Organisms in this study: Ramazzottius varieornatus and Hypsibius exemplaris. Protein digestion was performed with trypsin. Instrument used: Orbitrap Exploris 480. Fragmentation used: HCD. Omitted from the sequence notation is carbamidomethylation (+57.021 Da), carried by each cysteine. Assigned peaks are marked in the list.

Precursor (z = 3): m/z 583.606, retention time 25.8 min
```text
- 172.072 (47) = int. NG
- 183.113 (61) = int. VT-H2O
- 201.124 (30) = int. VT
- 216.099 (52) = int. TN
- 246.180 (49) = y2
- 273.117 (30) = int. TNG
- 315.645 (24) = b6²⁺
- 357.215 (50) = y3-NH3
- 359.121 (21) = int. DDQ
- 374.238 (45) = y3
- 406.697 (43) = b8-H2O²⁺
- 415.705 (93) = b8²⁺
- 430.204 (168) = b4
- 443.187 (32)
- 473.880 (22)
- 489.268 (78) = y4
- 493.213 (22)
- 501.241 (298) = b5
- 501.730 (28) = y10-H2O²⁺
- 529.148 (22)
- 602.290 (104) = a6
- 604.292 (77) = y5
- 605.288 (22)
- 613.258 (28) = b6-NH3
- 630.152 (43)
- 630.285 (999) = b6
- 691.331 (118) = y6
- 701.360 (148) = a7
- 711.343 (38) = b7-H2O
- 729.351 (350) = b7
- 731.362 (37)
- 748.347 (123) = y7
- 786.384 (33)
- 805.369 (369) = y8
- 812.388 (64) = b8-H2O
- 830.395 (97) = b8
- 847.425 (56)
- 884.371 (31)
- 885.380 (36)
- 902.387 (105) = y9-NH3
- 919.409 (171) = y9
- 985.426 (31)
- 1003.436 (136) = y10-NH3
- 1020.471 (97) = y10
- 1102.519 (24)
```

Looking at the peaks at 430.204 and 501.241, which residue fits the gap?
For a gap of 71.037, the match is alanine (A), with residue mass 71.037.

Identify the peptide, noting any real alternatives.
RSADAEVTNGGSDDQVK, 0.99

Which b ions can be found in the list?
b4, b5, b6, b7 and b8.

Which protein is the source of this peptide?
Uncharacterized protein (BV898_03599, A0A1W0X4E9, Hypsibius exemplaris), residues 30 to 46.